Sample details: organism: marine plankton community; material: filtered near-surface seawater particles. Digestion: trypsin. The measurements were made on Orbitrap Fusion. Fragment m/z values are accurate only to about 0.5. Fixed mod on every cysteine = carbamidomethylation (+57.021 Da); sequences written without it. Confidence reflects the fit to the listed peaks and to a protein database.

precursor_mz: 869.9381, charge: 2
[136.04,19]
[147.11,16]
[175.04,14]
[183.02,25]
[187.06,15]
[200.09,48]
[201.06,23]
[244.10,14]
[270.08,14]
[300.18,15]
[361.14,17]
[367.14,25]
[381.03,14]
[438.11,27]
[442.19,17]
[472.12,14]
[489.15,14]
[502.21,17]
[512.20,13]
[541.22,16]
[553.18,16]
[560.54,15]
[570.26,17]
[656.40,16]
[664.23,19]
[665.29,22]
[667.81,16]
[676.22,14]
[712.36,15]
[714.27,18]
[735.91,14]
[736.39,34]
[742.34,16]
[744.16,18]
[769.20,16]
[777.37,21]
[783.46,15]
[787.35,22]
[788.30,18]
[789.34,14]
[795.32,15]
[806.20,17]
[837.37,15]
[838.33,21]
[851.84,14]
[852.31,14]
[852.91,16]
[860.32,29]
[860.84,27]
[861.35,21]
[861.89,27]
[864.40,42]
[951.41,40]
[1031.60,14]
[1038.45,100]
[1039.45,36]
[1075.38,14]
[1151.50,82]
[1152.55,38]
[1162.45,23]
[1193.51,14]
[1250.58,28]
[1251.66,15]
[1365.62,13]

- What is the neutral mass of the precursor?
  Applying (m/z − 1.00728) × 2 yields 1737.862 Da.

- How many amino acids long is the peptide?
  Its length is 17 residues.

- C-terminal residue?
  Lysine, symbol K.

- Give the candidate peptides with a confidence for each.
  - AQSSDVLSSQANIAGYK 99%

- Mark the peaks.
  136.04 is Y immonium, 147.11 is y1+, 183.02 is b2-NH3+, 200.09 is b2+, 270.08 is b3-NH3+, 367.14 is y3+, 438.11 is y4+, 472.12 is b5-NH3+, 489.15 is b5+, 570.26 is b6-H2O+, 665.29 is y6+, 736.39 is y7+, 860.84 is p-H2O++, 864.40 is y8+, 951.41 is y9+, 1038.45 is y10+, 1039.45 is y10+ isotope, 1151.50 is y11+, 1152.55 is y11+ isotope, 1250.58 is y12+, 1251.66 is y12+ isotope, 1365.62 is y13+

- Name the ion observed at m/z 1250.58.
  The m/z 1250.58 peak is y12+, meaning the last 12 residues (VLSSQANIAGYK), charge 1+.

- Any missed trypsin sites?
  Count: 0.

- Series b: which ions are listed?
  b2 and b5.

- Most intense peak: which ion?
  Assignment for m/z 1038.45: y10+, i.e. the last 10 residues (SSQANIAGYK), charge 1+.